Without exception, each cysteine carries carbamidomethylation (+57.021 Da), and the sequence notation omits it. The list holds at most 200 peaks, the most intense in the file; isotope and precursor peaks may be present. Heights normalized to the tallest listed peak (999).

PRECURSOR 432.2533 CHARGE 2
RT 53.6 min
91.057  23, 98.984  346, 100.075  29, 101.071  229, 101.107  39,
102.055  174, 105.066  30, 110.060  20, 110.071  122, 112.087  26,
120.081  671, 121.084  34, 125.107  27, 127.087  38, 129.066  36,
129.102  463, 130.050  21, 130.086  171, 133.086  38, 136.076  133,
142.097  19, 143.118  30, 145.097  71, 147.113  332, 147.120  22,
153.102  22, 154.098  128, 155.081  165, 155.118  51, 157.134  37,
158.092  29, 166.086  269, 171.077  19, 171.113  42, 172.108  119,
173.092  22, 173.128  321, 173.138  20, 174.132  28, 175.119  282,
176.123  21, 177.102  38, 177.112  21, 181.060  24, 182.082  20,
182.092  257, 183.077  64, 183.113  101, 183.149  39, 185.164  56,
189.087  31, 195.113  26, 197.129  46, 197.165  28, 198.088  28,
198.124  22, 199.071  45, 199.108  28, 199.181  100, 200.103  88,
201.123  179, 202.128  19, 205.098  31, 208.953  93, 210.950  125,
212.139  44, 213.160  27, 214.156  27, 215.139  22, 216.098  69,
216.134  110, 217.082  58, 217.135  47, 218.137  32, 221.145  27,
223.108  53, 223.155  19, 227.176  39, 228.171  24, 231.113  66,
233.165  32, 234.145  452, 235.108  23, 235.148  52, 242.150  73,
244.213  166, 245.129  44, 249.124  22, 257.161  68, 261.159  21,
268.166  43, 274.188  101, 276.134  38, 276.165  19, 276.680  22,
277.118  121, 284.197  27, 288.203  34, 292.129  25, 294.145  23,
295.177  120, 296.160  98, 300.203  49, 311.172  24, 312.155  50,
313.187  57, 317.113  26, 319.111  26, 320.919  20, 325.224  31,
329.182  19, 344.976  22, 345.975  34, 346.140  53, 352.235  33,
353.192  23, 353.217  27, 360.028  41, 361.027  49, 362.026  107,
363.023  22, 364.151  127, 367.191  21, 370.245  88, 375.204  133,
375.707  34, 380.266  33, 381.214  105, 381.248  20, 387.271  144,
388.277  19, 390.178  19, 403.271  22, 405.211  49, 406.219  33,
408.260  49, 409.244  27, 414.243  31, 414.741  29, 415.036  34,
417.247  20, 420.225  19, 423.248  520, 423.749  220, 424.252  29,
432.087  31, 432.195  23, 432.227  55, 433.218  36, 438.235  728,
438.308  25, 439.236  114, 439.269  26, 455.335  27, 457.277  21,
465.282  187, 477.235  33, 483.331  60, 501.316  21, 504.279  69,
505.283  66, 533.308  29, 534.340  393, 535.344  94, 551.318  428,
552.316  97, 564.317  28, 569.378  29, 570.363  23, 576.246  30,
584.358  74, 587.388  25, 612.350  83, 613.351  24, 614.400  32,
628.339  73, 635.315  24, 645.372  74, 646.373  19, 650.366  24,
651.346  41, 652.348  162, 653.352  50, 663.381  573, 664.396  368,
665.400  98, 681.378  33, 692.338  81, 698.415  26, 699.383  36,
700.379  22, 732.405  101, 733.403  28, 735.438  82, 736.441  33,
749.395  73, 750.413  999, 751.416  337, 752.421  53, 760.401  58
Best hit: LSEFIVR 99%
Modifications: none; Elemental formula: C40H66N10O11; Theoretical neutral mass: 862.4913 Da; Explained intensity: 34%; Bond coverage: 6 of 6; Observed mass: 862.492 Da
Fragment assignments:
- 102.055: immonium E
- 112.087: immonium R-NH3
- 120.081: immonium F
- 121.084: immonium F M+1
- 158.092: y1-NH3
- 173.128: a2
- 174.132: a2 M+1
- 175.119: y1
- 176.123: y1 M+1
- 183.113: b2-H2O
- 201.123: b2
- 202.128: b2 M+1
- 257.161: y2-NH3
- 274.188: y2
- 312.155: b3-H2O
- 346.140: int(SEF-H2O)
- 364.151: int(SEF)
- 370.245: y3-NH3
- 387.271: y3
- 388.277: y3 M+1
- 423.248: precursor-H2O^2+
- 423.749: precursor-H2O^2+ M+1
- 424.252: precursor-H2O^2+ M+2
- 477.235: b4
- 534.340: y4
- 535.344: y4 M+1
- 645.372: y5-H2O
- 646.373: y5-H2O M+1
- 663.381: y5
- 732.405: y6-H2O
- 733.403: y6-H2O M+1
- 750.413: y6
- 751.416: y6 M+1
- 752.421: y6 M+2

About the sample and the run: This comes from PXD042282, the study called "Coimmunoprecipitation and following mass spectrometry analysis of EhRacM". The sample derives from Entamoeba histolytica HM-1:IMSS. Experimental condition: strain: HM-1:IMSS; material: trophozoites; genotype: HA-EhRacM overexpression; treatment: DSP crosslinking; medium: BIS medium; extract: anti-HA co-immunoprecipitation eluate. Digestion protease: trypsin. These spectra were measured on Orbitrap Fusion Lumos.